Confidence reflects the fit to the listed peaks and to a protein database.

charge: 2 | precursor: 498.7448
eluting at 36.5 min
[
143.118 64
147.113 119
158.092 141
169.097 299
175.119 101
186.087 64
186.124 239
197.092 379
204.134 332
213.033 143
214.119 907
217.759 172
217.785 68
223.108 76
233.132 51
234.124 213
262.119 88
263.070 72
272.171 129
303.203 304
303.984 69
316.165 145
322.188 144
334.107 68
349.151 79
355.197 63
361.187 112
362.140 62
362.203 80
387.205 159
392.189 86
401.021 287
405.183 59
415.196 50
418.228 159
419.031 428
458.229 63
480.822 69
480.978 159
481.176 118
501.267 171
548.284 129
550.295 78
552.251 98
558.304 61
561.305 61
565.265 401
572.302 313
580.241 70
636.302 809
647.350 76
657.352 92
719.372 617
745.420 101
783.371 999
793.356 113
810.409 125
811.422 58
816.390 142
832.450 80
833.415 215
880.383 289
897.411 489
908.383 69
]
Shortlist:
- VNFAM[+15.9949]DVGK [0.99]
Calculated mass: 995.4746 Da
Explained intensity: 64%
Protein match: Pyruvate kinase PKM isoform X1 (pkma, A0AC58HSQ6)
Protein positions: 514-522
Taxon: Danio rerio
Peaks accounted for: y1 147.113, a2 186.124, b2-NH3 197.092, y2 204.134, b2 214.119, internal NF-CO 234.124, internal NF 262.119, internal M[+15.9949]D 263.070, y3 303.203, internal AM[+15.9949]D 334.107, b3 361.187, internal M[+15.9949]DV 362.140, y7++ 392.189, b4-NH3 415.196, y4 418.228, internal FAM[+15.9949]D 481.176, y5-CH4SO 501.267, y5 565.265, y6-CH4SO 572.302, y6 636.302, y7-CH4SO 719.372, y7 783.371, b7 793.356, y8-CH4SO 833.415, y8-NH3 880.383, y8 897.411

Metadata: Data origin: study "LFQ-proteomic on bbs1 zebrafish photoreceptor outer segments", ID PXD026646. In terms of species, the sample is from Danio rerio. Sample details: material: photoreceptor outer segments (retina); genotype: bbs1 knockout; time: adult, 5 months; extract: sucrose gradient enriched outer segments. Protein digestion was performed with trypsin. The peptide ions were fragmented by HCD; the mass spectrometer was Q Exactive HF.